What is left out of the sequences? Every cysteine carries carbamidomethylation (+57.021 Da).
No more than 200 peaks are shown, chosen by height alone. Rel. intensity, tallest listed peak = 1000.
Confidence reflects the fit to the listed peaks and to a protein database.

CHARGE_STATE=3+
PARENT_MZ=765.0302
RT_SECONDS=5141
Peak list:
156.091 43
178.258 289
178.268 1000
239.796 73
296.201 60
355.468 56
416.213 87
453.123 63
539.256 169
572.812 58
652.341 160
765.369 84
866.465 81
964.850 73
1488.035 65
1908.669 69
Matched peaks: 539.256 y4; 652.341 y5 +L; 866.465 y7 +TL
Proposed peptide: VFDFELSNQDMTTLLSYNR
Certainty: weak
Observed mass: 2292.069 Da

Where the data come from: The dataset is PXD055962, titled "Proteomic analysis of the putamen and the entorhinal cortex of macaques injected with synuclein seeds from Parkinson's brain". Baboons were injected in the striatum with small or large alpha-synuclein proteopathic seeds purified from Parkinson's disease brains to study prion-like spreading in primates. Proteomics of the putamen (local) and entorhinal cortex (distant) was performed to assess temporal and spatial responses to seed injection. The sample: organism: Papio (baboon). For digestion, trypsin was used. Instrument used: Orbitrap Fusion Lumos. Fragmentation used: HCD.